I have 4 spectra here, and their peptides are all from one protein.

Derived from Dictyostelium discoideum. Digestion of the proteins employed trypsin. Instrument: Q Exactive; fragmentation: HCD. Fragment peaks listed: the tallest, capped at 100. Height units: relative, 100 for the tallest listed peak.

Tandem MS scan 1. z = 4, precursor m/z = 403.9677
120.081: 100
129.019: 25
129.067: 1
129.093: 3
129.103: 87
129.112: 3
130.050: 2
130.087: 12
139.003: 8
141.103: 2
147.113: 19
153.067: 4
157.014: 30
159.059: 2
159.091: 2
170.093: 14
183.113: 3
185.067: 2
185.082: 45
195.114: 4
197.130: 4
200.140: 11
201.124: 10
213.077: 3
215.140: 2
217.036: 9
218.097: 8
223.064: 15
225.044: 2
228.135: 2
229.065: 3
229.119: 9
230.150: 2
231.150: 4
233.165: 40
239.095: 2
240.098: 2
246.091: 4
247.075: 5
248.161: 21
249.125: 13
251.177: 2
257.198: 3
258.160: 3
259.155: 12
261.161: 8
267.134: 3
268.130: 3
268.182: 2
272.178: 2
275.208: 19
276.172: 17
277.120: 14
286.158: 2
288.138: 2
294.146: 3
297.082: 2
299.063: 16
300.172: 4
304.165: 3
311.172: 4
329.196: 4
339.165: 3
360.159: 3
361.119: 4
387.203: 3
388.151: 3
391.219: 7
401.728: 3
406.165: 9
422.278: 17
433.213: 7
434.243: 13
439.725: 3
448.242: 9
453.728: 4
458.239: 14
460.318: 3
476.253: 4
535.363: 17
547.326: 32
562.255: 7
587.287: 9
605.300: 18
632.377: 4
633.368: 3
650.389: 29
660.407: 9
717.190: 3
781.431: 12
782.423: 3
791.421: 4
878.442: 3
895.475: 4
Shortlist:
* AKFEELNMDLFKK (99%)
Ions assigned: 120.08 immonium F | 129.10 y1-H2O | 130.09 y1-NH3 | 147.11 y1 | 183.11 b2-NH3 | 200.14 b2 | 257.20 y2-H2O | 268.18 y4++ | 275.21 y2 | 294.15 b5-H2O++ | 329.20 b3-H2O | 360.16 int. MDL | 361.12 int. NMD | 388.15 int. FEE-H2O | 391.22 y6++ | 406.17 int. FEE | 422.28 y3 | 439.73 y7-NH3++ | 448.24 y7++ | 458.24 b4-H2O | 476.25 b4 | 535.36 y4 | 587.29 b5-H2O | 605.30 b5 | 632.38 y5-H2O | 633.37 y5-NH3 | 650.39 y5 | 781.43 y6 | 878.44 y7-NH3 | 895.48 y7

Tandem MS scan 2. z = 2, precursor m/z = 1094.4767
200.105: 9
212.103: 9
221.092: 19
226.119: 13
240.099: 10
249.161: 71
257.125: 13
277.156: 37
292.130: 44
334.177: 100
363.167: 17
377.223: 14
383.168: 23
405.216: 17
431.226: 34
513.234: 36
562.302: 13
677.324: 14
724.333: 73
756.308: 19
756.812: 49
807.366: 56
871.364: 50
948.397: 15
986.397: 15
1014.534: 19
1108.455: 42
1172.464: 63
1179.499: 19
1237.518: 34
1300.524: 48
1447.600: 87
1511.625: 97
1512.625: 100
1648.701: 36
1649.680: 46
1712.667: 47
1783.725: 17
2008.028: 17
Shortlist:
* LYGAAGGSPNGAGEDM(ox)PNHDEL (99%)
Ions assigned: 200.11 int. GAA | 212.10 int. PN | 221.09 int. YG | 249.16 a2 | 257.13 int. GAAG | 277.16 b2 | 292.13 int. YGA | 334.18 b3 | 363.17 int. YGAA | 377.22 a4 | 405.22 b4 | 513.23 y4 | 677.32 b8 | 724.33 y6 | 756.31 y14++ | 807.37 y7-CH4SO | 871.36 y7 | 986.40 y8 | 1108.46 y10-CH4SO | 1172.46 y10 | 1179.50 y11-CH4SO | 1300.52 y12 | 1447.60 b16-NH3 | 1511.63 y14 | 1512.63 y14 M+1 | 1648.70 y17-CH4SO | 1712.67 y17 | 1783.73 y18

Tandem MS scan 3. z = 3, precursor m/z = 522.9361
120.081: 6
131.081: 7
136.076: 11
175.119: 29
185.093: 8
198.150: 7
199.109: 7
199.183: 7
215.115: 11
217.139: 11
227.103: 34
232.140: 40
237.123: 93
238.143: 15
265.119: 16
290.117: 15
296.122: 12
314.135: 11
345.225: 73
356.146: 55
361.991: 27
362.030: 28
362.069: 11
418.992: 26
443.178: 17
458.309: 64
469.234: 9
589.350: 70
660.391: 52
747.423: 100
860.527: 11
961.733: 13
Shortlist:
* TYSPEEISAMILGR (99%)
Ions assigned: 136.08 immonium Y | 175.12 y1 | 185.09 int. SP | 199.11 int. PE-CO | 215.12 y2-NH3 | 227.10 int. PE | 232.14 y2 | 237.12 a2 | 265.12 b2 | 290.12 int. SAM | 296.12 int. SPE-H2O | 314.14 int. SPE | 345.23 y3 | 356.15 int. PEE | 443.18 int. SPEE | 458.31 y4 | 469.23 int. PEEI | 589.35 y5 | 660.39 y6 | 747.42 y7

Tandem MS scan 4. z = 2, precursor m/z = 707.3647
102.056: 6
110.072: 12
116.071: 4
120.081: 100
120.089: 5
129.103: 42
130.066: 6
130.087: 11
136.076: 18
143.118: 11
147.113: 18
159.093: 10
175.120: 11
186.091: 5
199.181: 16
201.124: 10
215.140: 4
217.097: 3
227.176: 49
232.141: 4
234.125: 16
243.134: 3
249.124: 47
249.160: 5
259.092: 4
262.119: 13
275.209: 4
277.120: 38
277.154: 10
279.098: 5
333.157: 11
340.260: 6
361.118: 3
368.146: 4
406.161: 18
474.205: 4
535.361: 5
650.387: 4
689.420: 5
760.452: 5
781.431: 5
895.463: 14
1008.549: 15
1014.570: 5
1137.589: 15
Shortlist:
* FEELNMDLFKK (99%)
Ions assigned: 102.06 immonium E | 120.08 immonium F | 129.10 y1-H2O | 130.09 y1-NH3 | 147.11 y1 | 215.14 int. EL-CO | 243.13 int. EL | 249.12 a2 | 259.09 int. EE | 275.21 y2 | 277.12 b2 | 361.12 int. NMD | 406.16 b3 | 474.21 int. LNMD | 535.36 y4 | 650.39 y5 | 781.43 y6 | 895.46 y7 | 1008.55 y8 | 1137.59 y9

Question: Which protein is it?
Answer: Luminal-binding protein 2 (bip2, Q8T869).

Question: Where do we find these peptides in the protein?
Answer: TYSPEEISAMILGR (141-154), AKFEELNMDLFKK (328-340), FEELNMDLFKK (330-340), LYGAAGGSPNGAGEDMPNHDEL (637-658).

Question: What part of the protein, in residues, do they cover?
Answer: Coverage = 49/658 residues = 7%.